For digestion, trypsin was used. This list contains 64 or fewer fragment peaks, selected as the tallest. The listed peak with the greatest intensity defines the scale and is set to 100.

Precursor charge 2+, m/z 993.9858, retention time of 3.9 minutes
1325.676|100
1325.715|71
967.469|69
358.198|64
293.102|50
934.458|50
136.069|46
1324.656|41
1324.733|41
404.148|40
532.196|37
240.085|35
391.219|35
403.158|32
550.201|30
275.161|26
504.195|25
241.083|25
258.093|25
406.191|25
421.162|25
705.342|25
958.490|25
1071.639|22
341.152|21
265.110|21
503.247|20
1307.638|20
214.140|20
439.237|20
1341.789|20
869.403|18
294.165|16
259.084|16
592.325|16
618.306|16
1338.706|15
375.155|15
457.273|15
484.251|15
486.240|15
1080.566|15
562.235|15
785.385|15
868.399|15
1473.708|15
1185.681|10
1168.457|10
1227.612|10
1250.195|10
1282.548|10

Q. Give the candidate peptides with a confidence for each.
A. EQYEIPFIVYANEPFK
Chance of being right: 0.99
Lower-ranked matches: none

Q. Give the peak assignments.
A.
mz,ion
967.469,y8
358.198,int. IPF
1324.656,y11
532.196,b4-H2O
391.219,y3
403.158,b3-H2O
550.201,b4
406.191,int. YEI
421.162,b3
705.342,y6
503.247,y4-NH3
1307.638,y11-NH3
457.273,int. PFIV
1080.566,y9
868.399,y7
1227.612,y10

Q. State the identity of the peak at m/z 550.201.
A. m/z: 550.201 | Ion: b4 | Description: the first 4 residues (EQYE), charge 1+

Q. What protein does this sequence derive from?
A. Phosphoethanolamine transferase EptA (eptA, O24867, Helicobacter pylori), residues 459 to 474.

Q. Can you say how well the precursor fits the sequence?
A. -10.3 ppm, based on a calculated m/z of 993.9960.

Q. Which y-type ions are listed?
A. y3, y6, y7, y8, y9, y10 and y11.